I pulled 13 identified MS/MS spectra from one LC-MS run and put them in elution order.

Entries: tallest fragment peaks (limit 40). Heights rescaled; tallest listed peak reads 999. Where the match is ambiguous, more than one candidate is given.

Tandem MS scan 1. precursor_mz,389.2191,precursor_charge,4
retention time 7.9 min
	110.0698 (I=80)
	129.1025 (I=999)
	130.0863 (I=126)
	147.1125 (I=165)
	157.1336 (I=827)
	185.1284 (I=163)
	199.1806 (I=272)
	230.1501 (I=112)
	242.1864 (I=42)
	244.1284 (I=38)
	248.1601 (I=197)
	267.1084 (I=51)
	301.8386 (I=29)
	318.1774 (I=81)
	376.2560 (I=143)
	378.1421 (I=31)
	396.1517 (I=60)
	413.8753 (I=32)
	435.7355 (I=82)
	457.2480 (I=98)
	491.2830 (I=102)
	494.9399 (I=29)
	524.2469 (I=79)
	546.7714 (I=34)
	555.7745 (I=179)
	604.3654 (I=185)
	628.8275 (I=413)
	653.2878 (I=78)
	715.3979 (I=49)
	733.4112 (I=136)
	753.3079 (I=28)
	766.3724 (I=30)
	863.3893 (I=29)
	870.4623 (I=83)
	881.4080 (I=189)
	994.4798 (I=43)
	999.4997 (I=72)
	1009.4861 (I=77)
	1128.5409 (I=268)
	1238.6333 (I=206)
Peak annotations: y(1) +K = 147.1125; y(2) +T = 248.1601; y(3) +K = 376.2560; y(4) +D = 491.2830; y(5) +L = 604.3654; y(6) +E = 733.4112; y(7) +H = 870.4623; y(7)²⁺ = 435.7355; y(8) +E = 999.4997; y(9) +E = 1128.5409; y(10)²⁺ +K = 628.8275; y(11)³⁺ +I = 457.2480; y(12)³⁺ +L = 494.9399; b(2) +AL = 185.1284; y(1)-H2O = 129.1025; y(1)-NH3 = 130.0863; y(2)-H2O = 230.1501; y(6)-H2O = 715.3979; y(9)-H2O²⁺ = 555.7745; y(10)-H2O = 1238.6333; a(2) = 157.1336; int IK = 242.1864; int DK = 244.1284; int EH = 267.1084; int EEH-H2O = 378.1421; int EEH = 396.1517; int KEEH = 524.2469; Imm-H = 110.0698
Best hit: ALIKEEHELDKTK
Est. probability: 99%
Error: +0.8 ppm
Source protein: Uncharacterized protein (SMACR_00634, A0A8S8ZTG5)
Species: Sordaria macrospora

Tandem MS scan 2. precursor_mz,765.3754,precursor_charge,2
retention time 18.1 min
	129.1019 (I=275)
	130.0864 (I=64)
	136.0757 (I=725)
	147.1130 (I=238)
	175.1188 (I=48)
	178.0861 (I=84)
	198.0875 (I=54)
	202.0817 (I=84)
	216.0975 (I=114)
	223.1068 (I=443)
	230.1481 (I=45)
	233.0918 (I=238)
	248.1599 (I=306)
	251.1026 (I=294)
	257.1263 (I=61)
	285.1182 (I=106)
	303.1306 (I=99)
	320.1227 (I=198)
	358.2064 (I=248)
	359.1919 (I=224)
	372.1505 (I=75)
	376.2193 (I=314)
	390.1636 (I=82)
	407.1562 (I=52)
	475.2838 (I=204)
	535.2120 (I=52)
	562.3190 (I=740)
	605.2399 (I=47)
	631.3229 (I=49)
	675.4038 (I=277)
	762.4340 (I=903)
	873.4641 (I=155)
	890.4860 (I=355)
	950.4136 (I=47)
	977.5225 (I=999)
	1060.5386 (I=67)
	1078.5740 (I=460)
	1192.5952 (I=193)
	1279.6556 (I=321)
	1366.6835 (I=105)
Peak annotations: y(1) +K = 147.1130; y(2) +T = 248.1599; y(3) +Q = 376.2193; y(4) +V = 475.2838; y(5) +S = 562.3190; y(6) +L = 675.4038; y(7) +S = 762.4340; y(8) +Q = 890.4860; y(9) +S = 977.5225; y(10) +T = 1078.5740; y(12) +SN = 1279.6556; y(13) +S = 1366.6835; b(2) +YS = 251.1026; y(1)-H2O = 129.1019; y(1)-NH3 = 130.0864; y(2)-H2O = 230.1481; y(3)-H2O = 358.2064; y(3)-NH3 = 359.1919; y(8)-NH3 = 873.4641; y(12)-H2O²⁺ = 631.3229; b(2)-H2O = 233.0918; b(3)-H2O = 320.1227; b(5)-H2O = 535.2120; b(9)-H2O = 950.4136; a(2) = 223.1068; int NT-H2O = 198.0875; int SN = 202.0817; int NT = 216.0975; int SNT-H2O = 285.1182; int SNT = 303.1306; int SSNT = 390.1636; Imm-Y = 136.0757
Best hit: YSSNTSQSLSVQTK
Est. probability: 99%
Error: -0.4 ppm
Source protein: Uncharacterized protein (SMACR_06560, A0A8S8ZS49)
Species: Sordaria macrospora

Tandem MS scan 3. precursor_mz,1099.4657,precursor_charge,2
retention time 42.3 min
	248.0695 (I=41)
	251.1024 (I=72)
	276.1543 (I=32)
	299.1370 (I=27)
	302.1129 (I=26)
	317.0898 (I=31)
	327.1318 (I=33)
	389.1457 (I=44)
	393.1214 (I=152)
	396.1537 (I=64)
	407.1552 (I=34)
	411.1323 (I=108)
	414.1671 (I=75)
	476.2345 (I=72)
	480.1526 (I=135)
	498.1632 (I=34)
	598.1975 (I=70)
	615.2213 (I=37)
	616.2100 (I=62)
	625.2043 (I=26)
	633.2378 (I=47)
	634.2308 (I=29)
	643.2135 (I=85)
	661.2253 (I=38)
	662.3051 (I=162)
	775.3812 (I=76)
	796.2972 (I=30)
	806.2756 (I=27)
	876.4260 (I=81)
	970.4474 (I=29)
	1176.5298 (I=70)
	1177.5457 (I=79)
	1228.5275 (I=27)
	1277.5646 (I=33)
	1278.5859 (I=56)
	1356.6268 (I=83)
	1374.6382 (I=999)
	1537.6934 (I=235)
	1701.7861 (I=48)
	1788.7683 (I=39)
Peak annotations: y(2) +EK = 276.1543; y(4) +AE = 476.2345; y(7) +LGE = 775.3812; y(8) +T = 876.4260; y(11) +GNE = 1176.5298; y(13) +PT = 1374.6382; y(14) +Y = 1537.6934; b(2) +YS = 251.1024; b(3) +C(cam) = 411.1323; b(4) +S = 498.1632; b(5) +Y = 661.2253; y(13)-H2O = 1356.6268; b(3)-H2O = 393.1214; b(4)-H2O = 480.1526; b(5)-H2O = 643.2135; b(6)-H2O = 806.2756; int SC(cam) = 248.0695; int YY-CO = 299.1370; int YY = 327.1318; int SYY-H2O = 396.1537; int SYY = 414.1671
Best hit: YSC(cam)SYYPTGNETLGEAEEK
Est. probability: 99%
Error: +0.5 ppm
Source protein: Uncharacterized protein (SMACR_04504, A0A8S9A058)
Species: Sordaria macrospora

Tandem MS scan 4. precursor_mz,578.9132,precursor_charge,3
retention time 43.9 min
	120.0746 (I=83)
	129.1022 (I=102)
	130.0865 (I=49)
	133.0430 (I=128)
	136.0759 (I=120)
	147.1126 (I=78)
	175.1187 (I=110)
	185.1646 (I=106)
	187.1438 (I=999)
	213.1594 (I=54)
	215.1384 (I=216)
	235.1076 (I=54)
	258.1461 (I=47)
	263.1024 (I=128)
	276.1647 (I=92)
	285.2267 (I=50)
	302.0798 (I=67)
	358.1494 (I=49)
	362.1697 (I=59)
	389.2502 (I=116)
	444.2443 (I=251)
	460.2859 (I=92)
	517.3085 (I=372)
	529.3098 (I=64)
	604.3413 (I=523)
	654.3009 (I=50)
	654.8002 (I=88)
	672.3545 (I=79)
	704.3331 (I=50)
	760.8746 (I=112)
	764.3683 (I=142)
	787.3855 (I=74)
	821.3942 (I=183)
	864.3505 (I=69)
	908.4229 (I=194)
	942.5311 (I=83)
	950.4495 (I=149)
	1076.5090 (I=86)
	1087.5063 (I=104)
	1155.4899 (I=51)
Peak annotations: y(1) +R = 175.1187; y(2) +T = 276.1647; y(3) +L = 389.2502; y(4) +A = 460.2859; y(5) +G = 517.3085; y(6) +S = 604.3413; y(7) +C(cam) = 764.3683; y(8) +G = 821.3942; y(9) +S = 908.4229; y(11) +SC(cam) = 1155.4899; b(2) +FD = 263.1024; b(3) +V = 362.1697; a(2) = 235.1076; Imm-C(cam) = 133.0430
Best hit: FDVAM(ox)SC(cam)SGC(cam)SGALTR
Est. probability: 99%
Error: +0.4 ppm
Source protein: HMA domain-containing protein (SMACR_08246, A0A8S8ZQ87)
Species: Sordaria macrospora

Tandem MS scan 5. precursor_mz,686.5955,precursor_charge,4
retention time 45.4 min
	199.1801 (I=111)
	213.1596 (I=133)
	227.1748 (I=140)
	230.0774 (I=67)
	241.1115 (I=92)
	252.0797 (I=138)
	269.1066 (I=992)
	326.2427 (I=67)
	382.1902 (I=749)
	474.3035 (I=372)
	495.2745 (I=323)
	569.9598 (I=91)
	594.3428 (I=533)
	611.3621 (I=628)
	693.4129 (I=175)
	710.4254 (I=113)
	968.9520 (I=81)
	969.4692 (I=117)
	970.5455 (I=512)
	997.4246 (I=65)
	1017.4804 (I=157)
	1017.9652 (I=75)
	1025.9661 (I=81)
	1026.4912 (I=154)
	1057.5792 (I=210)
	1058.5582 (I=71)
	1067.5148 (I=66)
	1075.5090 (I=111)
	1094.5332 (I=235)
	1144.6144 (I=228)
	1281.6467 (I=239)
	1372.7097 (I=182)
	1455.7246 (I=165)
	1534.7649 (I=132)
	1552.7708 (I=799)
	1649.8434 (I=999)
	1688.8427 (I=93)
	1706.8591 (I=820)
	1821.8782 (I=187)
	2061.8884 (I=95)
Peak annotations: y(4) = 474.3035; y(5) +H = 611.3621; y(6) +V = 710.4254; y(8) +PY = 970.5455; y(9) +S = 1057.5792; y(10) +S = 1144.6144; y(11) +H = 1281.6467; y(13) +SS = 1455.7246; y(14) +P = 1552.7708; y(15) +P = 1649.8434; y(16) +G = 1706.8591; y(17) +D = 1821.8782; y(18)²⁺ +D = 968.9520; y(19)²⁺ +N = 1025.9661; y(20)²⁺ +V = 1075.5090; b(2) +MH = 269.1066; b(3) +I = 382.1902; b(4) +L = 495.2745; b(5) +V = 594.3428; b(6) +V = 693.4129; b(10) = 1094.5332; b(19)²⁺ = 1017.4804; y(14)-H2O = 1534.7649; y(16)-H2O = 1688.8427; a(2) = 241.1115; int IL-CO = 199.1801; int LV = 213.1596; int IL = 227.1748; int ND = 230.0774; int ILV = 326.2427
Best hit: MHILVVNDDGPPSSHSSPYVHSLVR
Est. probability: 99%
Error: -0.7 ppm
Source protein: Survival protein SurE-like phosphatase/nucleotidase domain-containing protein (SMACR_03377, A0A8S8ZWI1)
Species: Sordaria macrospora

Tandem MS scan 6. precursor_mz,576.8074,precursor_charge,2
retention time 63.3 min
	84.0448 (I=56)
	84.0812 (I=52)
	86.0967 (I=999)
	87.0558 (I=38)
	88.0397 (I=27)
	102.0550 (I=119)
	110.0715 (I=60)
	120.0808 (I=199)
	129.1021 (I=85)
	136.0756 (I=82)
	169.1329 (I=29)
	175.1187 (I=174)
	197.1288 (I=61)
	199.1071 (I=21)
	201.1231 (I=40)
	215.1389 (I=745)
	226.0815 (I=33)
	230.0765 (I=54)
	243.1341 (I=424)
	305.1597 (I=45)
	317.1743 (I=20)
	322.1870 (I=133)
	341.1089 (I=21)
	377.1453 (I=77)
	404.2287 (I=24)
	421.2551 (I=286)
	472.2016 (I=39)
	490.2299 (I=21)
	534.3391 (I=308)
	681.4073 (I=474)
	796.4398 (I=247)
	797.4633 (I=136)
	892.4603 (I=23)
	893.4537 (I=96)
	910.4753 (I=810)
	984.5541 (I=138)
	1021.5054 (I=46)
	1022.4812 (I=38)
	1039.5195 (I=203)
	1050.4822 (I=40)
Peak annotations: y(1) +R = 175.1187; y(2) +F = 322.1870; y(3) +V = 421.2551; y(4) +I = 534.3391; y(5) +F = 681.4073; y(6) +D = 796.4398; y(7) +N = 910.4753; y(8) +E = 1039.5195; b(2) +LE = 243.1341; b(4) +ND = 472.2016; y(2)-NH3 = 305.1597; y(3)-NH3 = 404.2287; y(7)-H2O = 892.4603; y(7)-NH3 = 893.4537; y(8)-H2O = 1021.5054; a(2) = 215.1389; int ND = 230.0765; int NDF = 377.1453; int NDFI = 490.2299; Imm-E-H2O = 84.0448; Imm-L/I = 86.0967; Imm-N = 87.0558; Imm-D = 88.0397; Imm-E = 102.0550; Imm-F = 120.0808
Best hit: LENDFIVFR
Est. probability: 99%
Error: +2.4 ppm
Source protein: Arrestin C-terminal-like domain-containing protein (SMACR_06314, A0A8S9A227)
Species: Sordaria macrospora

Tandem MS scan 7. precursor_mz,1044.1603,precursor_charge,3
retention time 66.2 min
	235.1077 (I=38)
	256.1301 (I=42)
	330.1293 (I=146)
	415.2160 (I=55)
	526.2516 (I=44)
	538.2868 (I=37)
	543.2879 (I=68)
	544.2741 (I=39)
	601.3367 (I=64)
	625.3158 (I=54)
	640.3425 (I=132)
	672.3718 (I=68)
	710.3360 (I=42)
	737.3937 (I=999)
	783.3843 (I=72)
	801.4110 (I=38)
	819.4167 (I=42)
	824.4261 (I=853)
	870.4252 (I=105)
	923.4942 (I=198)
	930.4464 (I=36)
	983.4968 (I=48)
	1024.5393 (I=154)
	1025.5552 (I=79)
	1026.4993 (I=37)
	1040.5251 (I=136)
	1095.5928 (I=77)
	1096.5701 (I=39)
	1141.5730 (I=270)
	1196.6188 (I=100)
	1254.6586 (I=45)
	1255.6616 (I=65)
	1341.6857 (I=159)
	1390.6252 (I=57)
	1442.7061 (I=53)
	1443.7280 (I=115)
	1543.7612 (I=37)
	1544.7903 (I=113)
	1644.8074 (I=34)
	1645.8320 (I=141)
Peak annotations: y(5) = 543.2879; y(6) +P = 640.3425; y(7) +P = 737.3937; y(8) +S = 824.4261; y(9) +V = 923.4942; y(10) +T = 1024.5393; y(11) +A = 1095.5928; y(12) +T = 1196.6188; b(2) +SF = 235.1077; b(8) = 819.4167; b(6)-H2O = 601.3367; b(7)-H2O = 672.3718; b(8)-H2O = 801.4110; b(9)-H2O = 930.4464; int TLAE = 415.2160
Best hit: SFLGTLAEEGEQQGEGETATATVSPPPPSSR
Est. probability: 90%
Error: -4.7 ppm
Source protein: WW domain-containing protein (SMACR_12886, A0A8S8ZYV8)
Species: Sordaria macrospora
Another precursor seems to contribute: VDDITTTSITGLSSASYIDK (2+), giving b(3) = 330.1293; y(4) = 538.2868; y(5) = 625.3158; y(7) = 783.3843; y(8) = 870.4252; y(10) = 1040.5251; y(11) = 1141.5730; y(12) = 1254.6586; y(13) = 1341.6857

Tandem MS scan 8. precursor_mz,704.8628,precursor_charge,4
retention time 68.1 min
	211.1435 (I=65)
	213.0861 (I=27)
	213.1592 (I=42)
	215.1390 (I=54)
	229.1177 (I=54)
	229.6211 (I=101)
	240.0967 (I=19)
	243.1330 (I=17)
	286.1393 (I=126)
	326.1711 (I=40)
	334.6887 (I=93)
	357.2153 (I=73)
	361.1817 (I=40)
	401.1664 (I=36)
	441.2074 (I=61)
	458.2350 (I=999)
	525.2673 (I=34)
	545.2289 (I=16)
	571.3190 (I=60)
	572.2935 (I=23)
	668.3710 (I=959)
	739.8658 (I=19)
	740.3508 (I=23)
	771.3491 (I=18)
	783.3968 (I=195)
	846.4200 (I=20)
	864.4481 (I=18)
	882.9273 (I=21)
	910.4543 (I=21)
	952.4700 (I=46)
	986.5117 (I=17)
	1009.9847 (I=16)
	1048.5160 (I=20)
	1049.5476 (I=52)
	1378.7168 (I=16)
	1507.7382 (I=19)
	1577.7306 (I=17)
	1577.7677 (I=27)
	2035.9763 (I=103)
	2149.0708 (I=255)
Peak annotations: y(3) +ADR = 361.1817; y(4) +P = 458.2350; y(4)²⁺ = 229.6211; y(5) +L = 571.3190; y(6) +P = 668.3710; y(6)²⁺ = 334.6887; y(7) +D = 783.3968; b(3) +IGD = 286.1393; b(7) = 771.3491; b(14) = 1577.7677; b(16)²⁺ +LE = 910.4543; b(19) +TLD = 2149.0708; y(4)-NH3 = 441.2074; b(17)-NH3²⁺ = 952.4700; int PL = 211.1435; int DP = 213.0861; int LV = 213.1592; int TL = 215.1390; int VE = 229.1177; int LE = 243.1330; int LDP = 326.1711; int GDVE = 401.1664
Best hit: IGDVEQEAEEHKLVLETLDPLPADR
Est. probability: 90%
Error: -0.7 ppm
Source protein: Prefoldin subunit 2 (SMACR_04864, A0A8S9A147)
Species: Sordaria macrospora

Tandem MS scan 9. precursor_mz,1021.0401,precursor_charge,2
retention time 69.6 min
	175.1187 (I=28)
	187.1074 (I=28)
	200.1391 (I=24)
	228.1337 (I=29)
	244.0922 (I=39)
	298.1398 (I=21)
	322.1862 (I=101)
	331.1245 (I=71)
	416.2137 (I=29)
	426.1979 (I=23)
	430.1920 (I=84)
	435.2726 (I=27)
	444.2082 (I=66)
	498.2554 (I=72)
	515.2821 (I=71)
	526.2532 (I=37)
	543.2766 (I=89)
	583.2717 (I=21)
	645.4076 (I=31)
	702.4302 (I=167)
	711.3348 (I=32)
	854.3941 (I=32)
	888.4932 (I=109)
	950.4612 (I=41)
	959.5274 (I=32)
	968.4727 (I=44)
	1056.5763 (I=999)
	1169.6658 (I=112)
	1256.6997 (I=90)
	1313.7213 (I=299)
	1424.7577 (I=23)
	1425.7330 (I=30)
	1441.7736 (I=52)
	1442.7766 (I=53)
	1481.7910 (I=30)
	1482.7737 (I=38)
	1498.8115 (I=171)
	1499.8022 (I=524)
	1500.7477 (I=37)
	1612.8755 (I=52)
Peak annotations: y(1) +R = 175.1187; y(2) +F = 322.1862; y(3) +I = 435.2726; y(5) +PL = 645.4076; y(6) +G = 702.4302; y(8) +GE = 888.4932; y(9) +A = 959.5274; y(10) +P = 1056.5763; y(11) +L = 1169.6658; y(12) +S = 1256.6997; y(13) +G = 1313.7213; y(14) +Q = 1441.7736; y(15) +G = 1498.8115; b(2) +VS = 187.1074; b(4) +EN = 430.1920; b(5) +I = 543.2766; y(14)-NH3 = 1424.7577; b(3)-H2O = 298.1398; b(5)-NH3 = 526.2532; b(6)-NH3 = 583.2717; b(7)-NH3 = 711.3348; b(9)-H2O = 854.3941; b(10)-NH3 = 968.4727; a(5) = 515.2821; int NI-CO = 200.1391; int NI = 228.1337; int EN = 244.0922; int SEN = 331.1245; int SENI = 444.2082; y(14) M+1 = 1442.7766
Best hit: VSENIGQGSLPAGEGPLIFR
Est. probability: 99%
Error: +0.8 ppm
Source protein: Glycoside hydrolase family 43 protein (SMACR_03020, A0A8S8ZKN7)
Species: Sordaria macrospora

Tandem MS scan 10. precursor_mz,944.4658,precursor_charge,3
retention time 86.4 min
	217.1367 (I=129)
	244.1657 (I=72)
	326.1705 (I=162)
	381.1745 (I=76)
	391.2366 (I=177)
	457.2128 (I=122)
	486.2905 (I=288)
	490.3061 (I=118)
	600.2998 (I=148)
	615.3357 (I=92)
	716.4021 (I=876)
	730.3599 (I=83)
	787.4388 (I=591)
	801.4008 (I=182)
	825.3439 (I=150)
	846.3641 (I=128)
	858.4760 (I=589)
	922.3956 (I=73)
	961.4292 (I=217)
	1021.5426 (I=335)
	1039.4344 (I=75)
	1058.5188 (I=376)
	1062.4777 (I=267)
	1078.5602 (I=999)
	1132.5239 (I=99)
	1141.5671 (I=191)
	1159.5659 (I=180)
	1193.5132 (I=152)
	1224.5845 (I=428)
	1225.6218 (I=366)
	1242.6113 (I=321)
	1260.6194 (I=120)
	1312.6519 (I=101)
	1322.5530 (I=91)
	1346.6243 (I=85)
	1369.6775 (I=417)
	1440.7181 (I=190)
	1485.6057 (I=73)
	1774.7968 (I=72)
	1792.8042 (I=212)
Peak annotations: y(3) +MLK = 391.2366; y(4) +V = 490.3061; y(6) +PE = 716.4021; y(7) +A = 787.4388; y(8) +A = 858.4760; y(9) +Y = 1021.5426; y(10) +G = 1078.5602; y(11) +F = 1225.6218; y(12) +S = 1312.6519; y(13) +G = 1369.6775; y(14) +A = 1440.7181; b(7) = 846.3641; b(9) +VL = 1058.5188; b(10) +T = 1159.5659; b(11) +T = 1260.6194; b(11)-H2O = 1242.6113; a(2) = 217.1367; int PEV = 326.1705; int PEVM = 457.2128
Best hit: MLDNKDEVLTTMAGSFGYAAPEVMLK
Est. probability: 90%
Error: +5.8 ppm
Source protein: calcium/calmodulin-dependent protein kinase (SMACR_04619, A0A8S9A796)
Species: Sordaria macrospora

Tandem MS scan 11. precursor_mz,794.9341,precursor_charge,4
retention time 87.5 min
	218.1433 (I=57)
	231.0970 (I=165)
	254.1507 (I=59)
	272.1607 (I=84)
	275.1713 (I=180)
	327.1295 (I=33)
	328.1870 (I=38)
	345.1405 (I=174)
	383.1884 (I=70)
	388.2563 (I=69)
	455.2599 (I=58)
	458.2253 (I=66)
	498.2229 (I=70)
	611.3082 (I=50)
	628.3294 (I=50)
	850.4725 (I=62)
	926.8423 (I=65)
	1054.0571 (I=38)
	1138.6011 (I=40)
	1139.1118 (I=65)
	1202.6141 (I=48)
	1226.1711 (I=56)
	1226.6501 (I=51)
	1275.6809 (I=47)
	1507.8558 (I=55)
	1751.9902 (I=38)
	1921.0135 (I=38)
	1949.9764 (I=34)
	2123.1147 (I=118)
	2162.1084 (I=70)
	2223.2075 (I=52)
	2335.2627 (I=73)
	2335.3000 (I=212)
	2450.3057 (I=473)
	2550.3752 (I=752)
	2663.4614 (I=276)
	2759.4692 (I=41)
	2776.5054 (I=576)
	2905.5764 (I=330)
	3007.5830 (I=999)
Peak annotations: y(3) +GAK = 275.1713; y(4) +L = 388.2563; y(14) = 1507.8558; y(19) = 2123.1147; y(21) +LV = 2335.3000; y(22) +D = 2450.3057; y(23)³⁺ +V = 850.4725; y(25) +NL = 2776.5054; y(26) +E = 2905.5764; b(3) +AVT = 272.1607; b(6) +ENL = 628.3294; y(25)-NH3 = 2759.4692; b(3)-H2O = 254.1507; b(4)-H2O = 383.1884; b(5)-NH3 = 498.2229; b(6)-NH3 = 611.3082; int TE = 231.0970; int TEN-H2O = 327.1295; int LVD = 328.1870; int TEN = 345.1405; int TENL = 458.2253
Best hit: AVTENLVDLVWGESRPPRPSEPVFLLGAK
Est. probability: 90%
Error: +1.4 ppm
Source protein: Probable Xaa-Pro aminopeptidase P (SMACR_08089, A0A8S8ZKU6)
Species: Sordaria macrospora

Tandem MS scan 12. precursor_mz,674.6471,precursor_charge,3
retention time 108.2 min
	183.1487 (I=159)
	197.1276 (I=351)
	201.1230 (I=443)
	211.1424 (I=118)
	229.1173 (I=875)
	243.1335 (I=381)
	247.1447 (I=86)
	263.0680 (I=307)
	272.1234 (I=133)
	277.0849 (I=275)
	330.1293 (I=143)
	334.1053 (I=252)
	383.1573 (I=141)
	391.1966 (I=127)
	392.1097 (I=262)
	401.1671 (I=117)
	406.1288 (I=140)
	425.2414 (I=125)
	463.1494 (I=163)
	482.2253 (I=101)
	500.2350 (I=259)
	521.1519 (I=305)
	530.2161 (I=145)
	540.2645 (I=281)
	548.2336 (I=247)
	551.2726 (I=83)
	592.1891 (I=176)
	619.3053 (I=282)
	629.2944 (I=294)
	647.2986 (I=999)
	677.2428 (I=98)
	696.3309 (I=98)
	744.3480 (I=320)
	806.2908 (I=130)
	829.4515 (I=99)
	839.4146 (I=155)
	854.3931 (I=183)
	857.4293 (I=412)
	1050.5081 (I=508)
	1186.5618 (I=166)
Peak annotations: b(2) +VE = 229.1173; b(5) +VGD = 500.2350; b(6) +F = 647.2986; b(7) +P = 744.3480; b(8) +I = 857.4293; b(11) +VDD = 1186.5618; y(2)-H2O = 243.1335; b(5)-H2O = 482.2253; b(6)-H2O = 629.2944; b(8)-H2O = 839.4146; a(2) = 201.1230; a(6) = 619.3053; int PI-CO = 183.1487; int PI = 211.1424; int DM(ox) = 263.0680; int VGD = 272.1234; int M(ox)E = 277.0849; int VDD = 330.1293; int ADM(ox) = 334.1053; int DM(ox)E = 392.1097; int EVGD = 401.1671; int M(ox)EE = 406.1288; int ADM(ox)E = 463.1494; int DM(ox)EE = 521.1519; int PIVDD = 540.2645
Best hit: VEVGDFPIVDDLADM(ox)EEI
Est. probability: 90%
Error: +0.4 ppm
Source protein: CAP-Gly domain-containing protein (SMACR_02414, A0A8S8ZE01)
Species: Sordaria macrospora

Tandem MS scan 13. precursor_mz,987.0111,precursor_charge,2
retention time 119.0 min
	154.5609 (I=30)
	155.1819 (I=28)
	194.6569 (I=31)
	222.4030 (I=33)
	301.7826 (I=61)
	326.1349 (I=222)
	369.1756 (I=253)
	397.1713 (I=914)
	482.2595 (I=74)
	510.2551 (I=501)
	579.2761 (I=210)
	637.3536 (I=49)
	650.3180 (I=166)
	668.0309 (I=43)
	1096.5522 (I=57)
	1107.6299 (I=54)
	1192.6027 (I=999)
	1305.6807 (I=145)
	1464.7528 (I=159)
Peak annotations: y(5) = 637.3536; y(10) = 1192.6027; y(11) +L = 1305.6807; b(3) +(pyro)-QVD = 326.1349; b(4) +A = 397.1713; b(5) +L = 510.2551; b(6)-H2O = 579.2761; b(7)-H2O = 650.3180; a(4) = 369.1756; a(5) = 482.2595
Best hit: (pyro)-QVDALSALPESEIETFLK
Est. probability: 90%
Error: +1.8 ppm
Source protein: RNA helicase (SMACR_09016, A0A8S8ZXA3)
Species: Sordaria macrospora

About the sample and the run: The sample was sourced from Sordaria macrospora. The sample: strain: R19027 (wild type); genotype: wild type; genome: PRJNA391581; material: mycelium; time: 7 days; medium: BMM liquid medium; method: trypsin digestion, pH 8. The digest was prepared with trypsin.